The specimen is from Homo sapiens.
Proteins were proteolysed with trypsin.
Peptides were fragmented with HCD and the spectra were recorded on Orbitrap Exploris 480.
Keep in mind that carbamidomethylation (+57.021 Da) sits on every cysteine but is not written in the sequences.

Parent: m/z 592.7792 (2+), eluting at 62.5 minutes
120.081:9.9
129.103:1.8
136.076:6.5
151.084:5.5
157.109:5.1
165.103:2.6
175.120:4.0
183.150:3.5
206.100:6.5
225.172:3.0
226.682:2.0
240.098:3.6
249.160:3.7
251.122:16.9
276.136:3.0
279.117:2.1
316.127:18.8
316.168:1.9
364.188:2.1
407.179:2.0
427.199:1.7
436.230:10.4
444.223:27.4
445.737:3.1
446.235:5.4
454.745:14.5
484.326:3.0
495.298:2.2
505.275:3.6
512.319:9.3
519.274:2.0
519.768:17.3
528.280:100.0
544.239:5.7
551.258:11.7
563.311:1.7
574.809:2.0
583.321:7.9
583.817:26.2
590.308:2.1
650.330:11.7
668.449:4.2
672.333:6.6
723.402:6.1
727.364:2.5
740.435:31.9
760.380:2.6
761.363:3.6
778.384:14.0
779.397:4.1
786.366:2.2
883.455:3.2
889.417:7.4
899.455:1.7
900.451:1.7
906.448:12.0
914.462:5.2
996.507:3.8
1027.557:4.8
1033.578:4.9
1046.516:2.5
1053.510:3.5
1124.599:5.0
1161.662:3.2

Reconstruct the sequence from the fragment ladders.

The precursor ion (m/z 592.7792, charge 2+) has a neutral mass of 1183.544 Da.

For the y series, read from the C-terminus and start from water plus a proton (19.018):
y1 175.120: +156.102 = R
y3 436.230: +261.110 = a mass that would fit F + N
y4 551.258: +115.028 = D
y5 650.330: +99.072 = V
y6 778.384: +128.054 = Q
y7 906.448: +128.064 = Q
y8 1053.510: +147.062 = F
MH+ minus the last y ion: 131.04 = M

b ladder from the N-terminus, baseline proton = 1.007:
b2 279.117: +278.110 = a mass that would fit D + Y, or F + M
b3 407.179: +128.062 = Q

Together the steps give MFQQVD{261.110}R, with each open stretch written as its mass.

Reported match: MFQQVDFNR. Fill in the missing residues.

FN accounts for the 261.110 gap (calc. 261.111).
Whole peptide: calculated 1183.544 Da, measured 1183.544.

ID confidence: confident, 99%
Fragment matches: 251.122 = a2; 778.384 = y6; 906.448 = y7; 650.330 = y5; 551.258 = y4; 436.230 = y3; 120.081 = imm. F; 889.417 = y7-17; 157.109 = y1-18; 175.120 = y1; 761.363 = y6-17; 1053.510 = y8; 276.136 = y4(2+); 760.380 = y6-18; 279.117 = b2; 407.179 = b3